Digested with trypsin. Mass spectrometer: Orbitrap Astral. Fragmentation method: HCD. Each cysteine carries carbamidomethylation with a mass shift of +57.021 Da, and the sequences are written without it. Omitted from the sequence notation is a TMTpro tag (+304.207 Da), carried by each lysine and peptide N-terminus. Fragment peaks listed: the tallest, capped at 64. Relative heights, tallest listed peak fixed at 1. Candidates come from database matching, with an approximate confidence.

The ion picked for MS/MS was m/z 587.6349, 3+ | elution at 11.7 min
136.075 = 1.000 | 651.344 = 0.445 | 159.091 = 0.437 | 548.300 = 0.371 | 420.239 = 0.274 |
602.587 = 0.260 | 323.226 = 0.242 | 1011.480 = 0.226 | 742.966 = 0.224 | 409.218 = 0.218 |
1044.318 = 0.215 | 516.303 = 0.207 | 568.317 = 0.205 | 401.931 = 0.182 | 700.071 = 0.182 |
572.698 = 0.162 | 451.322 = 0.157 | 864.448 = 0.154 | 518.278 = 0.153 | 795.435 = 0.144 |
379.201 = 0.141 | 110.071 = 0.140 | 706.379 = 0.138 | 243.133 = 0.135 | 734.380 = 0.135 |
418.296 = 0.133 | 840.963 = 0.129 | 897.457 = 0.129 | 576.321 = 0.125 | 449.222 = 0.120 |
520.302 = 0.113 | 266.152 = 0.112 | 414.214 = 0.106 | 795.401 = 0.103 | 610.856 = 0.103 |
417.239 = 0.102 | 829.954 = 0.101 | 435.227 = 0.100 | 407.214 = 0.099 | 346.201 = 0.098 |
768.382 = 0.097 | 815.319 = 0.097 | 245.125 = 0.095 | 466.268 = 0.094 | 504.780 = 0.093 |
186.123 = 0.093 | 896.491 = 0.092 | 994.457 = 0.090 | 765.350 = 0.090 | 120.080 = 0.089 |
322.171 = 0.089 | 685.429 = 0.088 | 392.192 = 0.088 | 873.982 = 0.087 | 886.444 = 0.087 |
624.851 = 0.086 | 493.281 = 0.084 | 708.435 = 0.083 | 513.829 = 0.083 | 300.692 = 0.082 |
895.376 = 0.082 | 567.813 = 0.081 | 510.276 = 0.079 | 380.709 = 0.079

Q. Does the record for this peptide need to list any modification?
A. No modification to report.

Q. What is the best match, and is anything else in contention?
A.
#1 DQWYNVLEFSR, confident

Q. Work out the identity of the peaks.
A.
immonium F 120.080
immonium Y 136.075
immonium W 159.091
internal LE 243.133
y2-NH3 245.125
y3-NH3 392.192
y3 409.218
b1 420.239
a2 520.302
b2 548.300
y5 651.344
a3 706.379
b3 734.380
y7 864.448
b5-NH3 994.457
b5 1011.480